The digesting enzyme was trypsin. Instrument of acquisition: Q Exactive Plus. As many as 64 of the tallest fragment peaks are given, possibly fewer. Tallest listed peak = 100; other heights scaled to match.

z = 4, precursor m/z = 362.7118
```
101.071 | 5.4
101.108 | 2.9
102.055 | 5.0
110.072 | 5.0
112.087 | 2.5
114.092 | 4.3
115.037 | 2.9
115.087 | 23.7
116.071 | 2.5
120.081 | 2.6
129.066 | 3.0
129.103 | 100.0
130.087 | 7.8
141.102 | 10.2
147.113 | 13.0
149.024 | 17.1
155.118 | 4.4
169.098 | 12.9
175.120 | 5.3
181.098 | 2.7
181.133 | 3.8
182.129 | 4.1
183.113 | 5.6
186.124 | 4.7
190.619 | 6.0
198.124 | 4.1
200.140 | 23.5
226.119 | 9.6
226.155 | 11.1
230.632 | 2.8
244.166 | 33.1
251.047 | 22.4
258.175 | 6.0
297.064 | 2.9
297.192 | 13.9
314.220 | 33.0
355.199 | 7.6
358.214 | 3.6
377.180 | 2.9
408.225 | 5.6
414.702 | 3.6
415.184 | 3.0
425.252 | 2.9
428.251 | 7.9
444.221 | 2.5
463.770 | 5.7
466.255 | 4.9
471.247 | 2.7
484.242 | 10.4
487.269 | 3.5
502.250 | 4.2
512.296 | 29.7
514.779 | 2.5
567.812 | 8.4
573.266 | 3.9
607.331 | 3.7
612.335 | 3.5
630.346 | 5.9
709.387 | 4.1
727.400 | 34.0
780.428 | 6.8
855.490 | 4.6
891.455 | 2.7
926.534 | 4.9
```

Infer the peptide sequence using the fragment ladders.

At charge 4+, a precursor m/z of 362.7118 gives a neutral mass of 1446.818 Da.

y ladder as read from the C-terminus, with water plus a proton (19.018) as the base:
y1 147.113: +128.095 = K
y2 244.166: +97.053 = P
y4 502.250: +258.084 = a gap consistent with E + E
y5 630.346: +128.096 = K
y6 727.400: +97.054 = P
y7 855.490: +128.090 = K
y8 926.534: +71.044 = A
Gap from the last y ion to MH+: 521.29 = a gap that this step does not resolve

Starting from a proton (1.007), the b series reads from the N-terminus:
b2 200.140: +199.133 = a gap that may be A + K (this step gives no order)
b3 297.192: +97.052 = P
b4 425.252: +128.060 = Q

Given the precursor mass, the b ion at 425.252 and the y ion at 926.534 break bonds that are 97.05 apart: P

Sequence with mass gaps: [199.133 Da]PQPAKPK[258.084 Da]PK.

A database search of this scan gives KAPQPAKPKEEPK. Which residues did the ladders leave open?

The gap of 199.133 is KA, calculated 199.132.
The gap of 258.084 is EE, calculated 258.085.
Whole peptide: calculated 1446.819 Da, measured 1446.818.

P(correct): 99%
Identified fragments:
101.07 → immonium Q
101.11 → a1
102.06 → immonium E
129.10 → y1-H2O
130.09 → y1-NH3
141.10 → int(AP-CO)
147.11 → y1
169.10 → int(AP)
182.13 → b2-H2O
183.11 → b2-NH3
198.12 → int(PQ-CO)
200.14 → b2
226.12 → int(PQ)
226.16 → y2-H2O
244.17 → y2
297.19 → b3
355.20 → y3-H2O
358.21 → prec-H2O⁴⁺
408.23 → b4-NH3
425.25 → b4
428.25 → y7²⁺
463.77 → y8²⁺
484.24 → y4-H2O
502.25 → y4
512.30 → y9²⁺
567.81 → y10-NH3²⁺
612.34 → y5-H2O
630.35 → y5
709.39 → y6-H2O
727.40 → y6
855.49 → y7
926.53 → y8